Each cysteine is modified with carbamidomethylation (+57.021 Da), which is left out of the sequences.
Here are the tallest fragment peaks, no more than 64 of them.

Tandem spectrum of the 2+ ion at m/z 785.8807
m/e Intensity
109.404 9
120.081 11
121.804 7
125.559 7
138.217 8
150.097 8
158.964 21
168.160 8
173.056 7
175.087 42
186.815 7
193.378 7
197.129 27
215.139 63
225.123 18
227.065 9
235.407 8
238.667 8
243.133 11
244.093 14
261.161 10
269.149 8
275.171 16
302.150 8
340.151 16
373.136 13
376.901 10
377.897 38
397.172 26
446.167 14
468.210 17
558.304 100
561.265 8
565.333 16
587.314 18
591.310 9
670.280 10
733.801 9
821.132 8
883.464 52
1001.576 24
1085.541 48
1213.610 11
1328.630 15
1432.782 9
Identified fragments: int DG 173.056 | int VP 197.129 | a2 215.139 | b2-H2O 225.123 | b2 243.133 | int DGA 244.093 | y3 275.171 | int W(+15.99)V 302.150 | b3-H2O 340.151 | b4-H2O 397.172 | int DGAW(+15.99) 446.167 | b5-H2O 468.210 | y5 558.304 | b6-H2O 670.280 | y8 883.464 | y9 1085.541 | y11 1213.610 | y12 1328.630
Proposed peptide: EIDGAW(+15.99)VPEPWGAK
Certainty: weak, 40%
Other candidates: other (weak, 60%)
Neutral mass: 1569.747 Da

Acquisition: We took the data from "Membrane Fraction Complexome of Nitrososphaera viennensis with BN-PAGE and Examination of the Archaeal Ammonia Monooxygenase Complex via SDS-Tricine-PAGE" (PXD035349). Species sampled: Nitrososphaera viennensis EN76. Membrane fractions were isolated by ultracentrifugation, solubilised with DDM and separated by 3-12% BN-PAGE or 15% SDS-Tricine-PAGE. Gel bands were reduced, alkylated and digested with trypsin, chymotrypsin or GluC, then desalted on C18 StageTips. Analysis by nanoLC-MS/MS on a Q Exactive HF-X with HCD. Conditions of this sample: strain: EN76; material: membrane fraction; medium: freshwater medium with ammonium chloride and pyruvate; setting: continuous bioreactor culture; extract: n-dodecyl-beta-D-maltoside solubilised membrane proteins, gel bands. Digestion of the proteins employed trypsin. The software merged each recognised isotope cluster into one peak at charge 1.